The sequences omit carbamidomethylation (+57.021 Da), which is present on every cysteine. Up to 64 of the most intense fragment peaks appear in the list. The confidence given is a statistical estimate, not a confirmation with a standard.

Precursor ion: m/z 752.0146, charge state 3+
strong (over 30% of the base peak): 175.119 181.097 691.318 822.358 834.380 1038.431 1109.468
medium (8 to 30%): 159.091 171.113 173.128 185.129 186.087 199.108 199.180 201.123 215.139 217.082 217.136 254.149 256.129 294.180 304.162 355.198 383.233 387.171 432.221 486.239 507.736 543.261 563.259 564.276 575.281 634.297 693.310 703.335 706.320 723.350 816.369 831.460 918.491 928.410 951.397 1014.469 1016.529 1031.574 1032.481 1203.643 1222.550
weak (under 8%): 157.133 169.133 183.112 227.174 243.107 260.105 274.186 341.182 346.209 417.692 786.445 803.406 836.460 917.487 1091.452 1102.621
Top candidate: MPSAVGYQPTLASEMGAMQER - very high, 99%
Mods: none; Calculated mass: 2253.0228 Da; Precursor error: -0.4 ppm; Neutral mass: 2253.022 Da; Order taken from the database: M1-A4, P9-T10
Ion assignments: 157.133 int. LA-CO, 171.113 int. AV, 175.119 y(1), 181.097 int. PT-H2O, 185.129 int. LA, 199.108 int. PT, 215.139 int. TL, 217.082 int. SE, 256.129 int. PSA, 260.105 int. MQ, 304.162 y(2), 355.198 int. PSAV, 387.171 b(4), 432.221 y(3), 486.239 b(5), 543.261 b(6), 563.259 y(4), 575.281 int. PSAVGY, 634.297 y(5), 691.318 y(6), 706.320 b(7), 816.369 b(8)-H2O, 822.358 y(7), 834.380 b(8), 951.397 y(8), 1014.469 b(10)-H2O, 1032.481 b(10), 1038.431 y(9), 1091.452 y(10)-H2O, 1109.468 y(10), 1222.550 y(11)

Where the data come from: Sample details: organism: human gut metagenome; material: feces. The protease used was trypsin. Spectra from Q Exactive HF.